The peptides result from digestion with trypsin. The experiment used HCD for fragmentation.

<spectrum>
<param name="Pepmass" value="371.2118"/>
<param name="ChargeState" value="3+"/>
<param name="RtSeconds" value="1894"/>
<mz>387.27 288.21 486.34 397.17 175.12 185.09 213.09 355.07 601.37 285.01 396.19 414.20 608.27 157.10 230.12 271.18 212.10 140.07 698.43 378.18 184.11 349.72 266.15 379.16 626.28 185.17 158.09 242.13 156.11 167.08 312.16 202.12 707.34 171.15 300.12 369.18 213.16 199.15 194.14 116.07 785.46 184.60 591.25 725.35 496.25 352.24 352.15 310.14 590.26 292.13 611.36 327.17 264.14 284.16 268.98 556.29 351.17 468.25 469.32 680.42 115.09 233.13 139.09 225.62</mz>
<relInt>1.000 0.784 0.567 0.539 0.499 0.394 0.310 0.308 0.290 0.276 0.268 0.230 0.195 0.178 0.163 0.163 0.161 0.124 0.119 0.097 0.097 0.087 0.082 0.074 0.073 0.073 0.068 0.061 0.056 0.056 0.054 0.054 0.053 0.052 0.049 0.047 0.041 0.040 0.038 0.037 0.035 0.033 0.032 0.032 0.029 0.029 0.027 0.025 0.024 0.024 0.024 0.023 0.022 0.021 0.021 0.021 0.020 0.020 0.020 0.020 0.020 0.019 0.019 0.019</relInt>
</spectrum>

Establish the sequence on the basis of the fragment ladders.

The precursor, m/z 371.2118 with charge state 3+, has neutral mass 1110.614 Da.

Start at 19.018 (water plus a proton) and follow the y series from the C-terminus:
y1 175.12: +156.10 = R
y2 288.21: +113.09 = L/I
y3 387.27: +99.06 = V
y4 486.34: +99.07 = V
y5 601.37: +115.03 = D
y6 698.43: +97.06 = P
y7 785.46: +87.03 = S
Between the last y ion and the whole peptide (MH+): 326.16 = a stretch that the mass alone does not identify

b ions, from the N-terminus, starting at a proton (1.007):
b2 230.12: +229.11 = a gap consistent with Q + T
b3 327.17: +97.05 = P
b4 414.20: +87.03 = S
b6 626.28: +212.08 = a gap consistent with D + P
b7 725.35: +99.07 = V
Remaining mass between the last b ion and MH+ - H2O: 368.26 = a stretch that the mass alone does not identify

Sequence with mass gaps: <gap 229.11>PSPDVVLR. I and L are not distinguished.

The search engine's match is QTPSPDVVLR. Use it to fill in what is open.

Gap 229.11 -> QT (229.106)
Calculated mass 1110.603 Da; observed 1110.614 Da.

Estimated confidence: very strong, 99%
Ion assignments:
mz,ion
157.10,internal-PS-CO
158.09,y1-NH3
167.08,internal-PS-H2O
171.15,internal-VV-CO
175.12,y1
185.09,internal-PS
185.17,internal-VL-CO
194.14,y3 2+
199.15,internal-VV
202.12,a2
212.10,b2-H2O
213.09,b2-NH3
213.16,internal-VL
230.12,b2
271.18,y2-NH3
288.21,y2
300.12,internal-SPD
310.14,b3-NH3
312.16,internal-PDV
327.17,b3
349.72,y6 2+
387.27,y3
396.19,b4-H2O
397.17,b4-NH3
414.20,b4
469.32,y4-NH3
486.34,y4
496.25,internal-PSPDV
601.37,y5
608.27,b6-H2O
626.28,b6
680.42,y6-H2O
698.43,y6
707.34,b7-H2O
725.35,b7
785.46,y7